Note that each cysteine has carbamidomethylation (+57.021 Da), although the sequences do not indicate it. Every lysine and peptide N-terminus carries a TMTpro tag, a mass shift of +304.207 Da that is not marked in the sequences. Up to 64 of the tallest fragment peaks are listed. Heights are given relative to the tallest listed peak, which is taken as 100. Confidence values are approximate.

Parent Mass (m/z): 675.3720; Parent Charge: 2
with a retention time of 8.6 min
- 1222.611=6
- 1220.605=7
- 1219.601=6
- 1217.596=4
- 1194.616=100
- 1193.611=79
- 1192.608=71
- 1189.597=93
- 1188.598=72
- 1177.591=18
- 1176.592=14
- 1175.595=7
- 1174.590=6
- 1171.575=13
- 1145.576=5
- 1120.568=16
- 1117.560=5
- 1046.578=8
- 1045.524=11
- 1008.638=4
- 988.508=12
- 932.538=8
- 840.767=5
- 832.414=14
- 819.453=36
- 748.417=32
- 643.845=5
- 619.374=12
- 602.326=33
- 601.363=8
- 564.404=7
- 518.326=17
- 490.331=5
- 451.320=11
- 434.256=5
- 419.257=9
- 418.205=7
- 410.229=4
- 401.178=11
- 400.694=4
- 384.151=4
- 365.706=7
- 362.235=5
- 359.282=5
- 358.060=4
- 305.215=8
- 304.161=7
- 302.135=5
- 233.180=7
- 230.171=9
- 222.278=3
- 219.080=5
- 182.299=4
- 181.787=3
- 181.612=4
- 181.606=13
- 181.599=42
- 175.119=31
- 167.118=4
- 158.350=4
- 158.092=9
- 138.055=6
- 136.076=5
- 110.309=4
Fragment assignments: 175.119 -> y1 +R, 304.161 -> y2 +E, 418.205 -> y3 +N, 602.326 -> y5 +AL, 832.414 -> y7 +TE, 988.508 -> y9 +GV, 362.235 -> b1 +G, 419.257 -> b2 +G, 518.326 -> b3 +V, 619.374 -> b4 +T, 748.417 -> b5 +E, 819.453 -> b6 +A, 932.538 -> b7 +L, 1046.578 -> b8 +N, 158.092 -> y1-NH3, 401.178 -> y3-NH3, 601.363 -> b4-H2O, 490.331 -> a3, 302.135 -> internal TEA, 305.215 -> whole tag
Best match: GGVTEALNER (prob. 99%)
Elemental formula: C50[13C]7H97N15[15N]2O20 | Monoisotopic mass: 1348.7271 Da | Precursor error: +1.7 ppm | Matched intensity: 28% | Bonds covered: 9 of 9 | From protein: Serine/threonine-protein kinase RIO3 (Riok3, Q9DBU3) | Species: Mus musculus | Observed mass: 1348.729 Da

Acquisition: Sampled organism(s): Mus musculus. Sample conditions: multiplex: pooled TMTpro-16plex channels of mixed experimental conditions. The digesting enzyme was trypsin. Acquisition: HCD on Orbitrap Eclipse.